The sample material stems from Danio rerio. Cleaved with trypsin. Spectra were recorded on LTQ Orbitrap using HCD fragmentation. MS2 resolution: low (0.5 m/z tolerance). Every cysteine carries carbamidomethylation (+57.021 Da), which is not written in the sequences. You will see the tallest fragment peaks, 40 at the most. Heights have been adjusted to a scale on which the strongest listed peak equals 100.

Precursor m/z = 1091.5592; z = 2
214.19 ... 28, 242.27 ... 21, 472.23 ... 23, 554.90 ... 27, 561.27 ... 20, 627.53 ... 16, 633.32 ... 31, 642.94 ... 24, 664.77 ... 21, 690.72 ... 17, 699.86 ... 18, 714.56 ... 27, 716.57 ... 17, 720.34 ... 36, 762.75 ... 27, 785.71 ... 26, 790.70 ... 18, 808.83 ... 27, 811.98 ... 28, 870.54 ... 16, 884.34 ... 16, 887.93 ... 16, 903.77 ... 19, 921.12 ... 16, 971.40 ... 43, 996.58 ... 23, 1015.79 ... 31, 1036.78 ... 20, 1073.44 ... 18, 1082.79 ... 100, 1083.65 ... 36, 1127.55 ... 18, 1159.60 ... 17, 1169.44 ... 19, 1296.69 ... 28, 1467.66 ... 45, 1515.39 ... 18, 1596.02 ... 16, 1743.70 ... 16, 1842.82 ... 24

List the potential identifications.
QLVVFQGNHYLYSPYPTR
Match confidence: almost certain, 99%

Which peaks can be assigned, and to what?
633.32,y5
720.34,y6 +S
996.58,y8 +LY
1159.60,y9 +Y
1296.69,y10 +H
1467.66,y12 +GN
971.40,y16++
242.27,b2 +QL
214.19,a2
1082.79,parent-H2O++

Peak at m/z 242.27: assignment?
You are looking at b2 at m/z 242.27, which corresponds to the first 2 residues (QL), charge 1+.

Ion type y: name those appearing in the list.
y5, y6, y8, y9, y10, y12 and y16.

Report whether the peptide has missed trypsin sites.
There are none.